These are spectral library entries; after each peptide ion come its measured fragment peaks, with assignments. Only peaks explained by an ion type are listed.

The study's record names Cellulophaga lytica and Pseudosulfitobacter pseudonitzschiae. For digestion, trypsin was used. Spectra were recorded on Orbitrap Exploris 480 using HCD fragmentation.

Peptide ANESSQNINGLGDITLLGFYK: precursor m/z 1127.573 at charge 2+
129.103(53) "y1-H2O"
136.076(71) "imm Y"
147.113(112) "y1"
169.061(64) "b2-NH3"
186.088(200) "b2"
216.098(103) "internal-SQ"
244.093(79) "internal-NE"
298.105(71) "b3-NH3"
310.177(363) "y2"
315.131(135) "b3"
384.151(57) "b4-H2O"
385.136(120) "b4-NH3"
402.162(153) "b4"
417.173(75) "internal-SSQN"
457.249(170) "y3"
471.186(98) "b5-H2O"
489.195(58) "b5"
514.266(1000) "y4"
599.239(56) "b6-H2O"
600.230(54) "b6-NH3"
617.257(133) "b6"
627.351(521) "y5"
713.289(73) "b7-H2O"
714.271(219) "b7-NH3"
731.295(202) "b7"
740.437(301) "y6"
826.376(54) "b8-H2O"
827.353(226) "b8-NH3"
841.484(412) "y7"
844.381(359) "b8"
941.404(55) "b9-NH3"
954.566(209) "y8"
998.431(110) "b10-NH3"
1069.600(129) "y9"
1118.563(58) "p-H2O++"
1239.696(189) "y11"
1296.715(545) "y12"
1393.743(126) "y13-NH3"
1410.764(950) "y13"
1523.858(205) "y14"
1524.860(212) "y14 isotope"
1637.898(158) "y15"
1638.903(225) "y15 isotope"
Probability: 99%

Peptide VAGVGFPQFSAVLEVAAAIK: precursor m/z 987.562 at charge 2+
120.081(44) "imm F"
129.103(72) "y1-H2O"
171.113(49) "b2"
226.119(143) "internal-PQ"
228.134(196) "b3"
285.157(79) "internal-AGVG"
299.208(139) "a4"
327.203(43) "b4"
356.230(78) "a5"
361.188(46) "internal-GVGF"
373.187(82) "internal-FPQ"
384.225(69) "b5"
473.312(58) "y5"
503.298(281) "a6"
513.282(58) "b6-H2O"
531.295(160) "b6"
572.380(65) "y6"
630.326(73) "internal-PQFSAV"
713.901(68) "y14-NH3++"
722.415(452) "y14++"
795.948(79) "y15++"
814.501(118) "y8"
913.580(102) "y9"
978.539(71) "p-H2O++"
984.620(94) "y10"
1071.641(223) "y11"
1218.710(213) "y12"
1346.774(46) "y13"
1443.824(1000) "y14"
1590.905(43) "y15"
1647.905(107) "y16"
Probability: 99%

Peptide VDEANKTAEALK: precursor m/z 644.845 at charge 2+
129.102(973) "y1-H2O"
130.086(274) "y1-NH3"
147.113(1000) "y1"
187.107(593) "a2"
215.103(425) "b2"
260.197(396) "y2"
308.170(302) "y6-NH3++"
331.239(273) "y3"
460.278(245) "y4"
528.790(314) "y10-H2O++"
529.290(321) "y10-NH3++"
531.311(299) "y5"
537.791(735) "y10++"
595.310(574) "y11++"
632.365(237) "y6"
635.837(337) "p-H2O++"
636.329(834) "p-NH3++"
874.487(501) "y8"
945.545(416) "y9"
1074.583(225) "y10"
Probability: 99%

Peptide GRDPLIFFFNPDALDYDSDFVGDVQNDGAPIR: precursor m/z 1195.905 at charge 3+
120.081(163) "imm F"
136.076(51) "imm Y"
175.119(89) "y1"
213.087(55) "internal-DP"
262.120(33) "internal-FN"
267.150(40) "internal-FF-CO"
284.124(82) "internal-PDA"
295.145(74) "internal-FF"
329.156(75) "b3"
368.230(30) "y3-NH3"
385.256(457) "y3"
397.208(39) "internal-PDAL"
398.166(40) "internal-NPDA"
456.293(42) "y4"
512.234(161) "internal-PDALD"
513.316(278) "y5"
539.297(87) "b5"
556.255(31) "internal-FFFN"
620.821(33) "y12++"
628.341(105) "y6"
652.379(367) "b6"
742.385(195) "y7"
771.448(38) "a7"
799.448(262) "b7"
853.419(39) "y8-NH3"
870.445(291) "y8"
918.522(37) "a8"
946.522(176) "b8"
969.511(192) "y9"
1084.537(147) "y10"
1093.587(170) "b9"
1124.548(40) "y11-NH3"
1141.560(1000) "y11"
1181.537(29) "y22-NH3++"
1190.039(47) "y22++"
1190.546(114) "y22++ isotope"
1207.627(394) "b10"
1240.631(276) "y12"
1387.689(103) "y13"
1419.714(61) "b12"
1490.738(60) "b13"
1502.725(56) "y14"
1589.774(59) "y15"
1603.840(41) "b14"
1704.783(48) "y16"
1718.845(33) "b15"
Probability: 99%

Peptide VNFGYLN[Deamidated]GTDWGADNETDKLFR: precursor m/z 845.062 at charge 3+
120.081(440) "imm F"
136.076(481) "imm Y"
175.119(164) "y1"
186.123(148) "a2"
197.092(125) "b2-NH3"
214.119(649) "b2"
234.124(111) "internal-NF-CO"
262.120(130) "internal-NF"
286.138(146) "internal-LN[Deamidated]G"
319.142(150) "internal-NFG"
334.175(123) "internal-GYL"
368.162(226) "internal-FGY"
389.132(129) "internal-N[Deamidated]GTD"
401.182(150) "b4-NH3"
563.374(183) "y4"
726.351(281) "y12++"
779.443(119) "y6"
834.392(125) "y14++"
862.899(395) "y15++"
911.902(180) "y16-NH3++"
920.413(1000) "y16++"
967.940(118) "y17-H2O++"
976.953(659) "y17++"
1022.531(198) "y8"
1087.002(364) "y19++"
1120.525(130) "y9-NH3"
1137.551(193) "y9"
1208.588(139) "y10"
1265.614(445) "y11"
1451.697(189) "y12"
Probability: 99%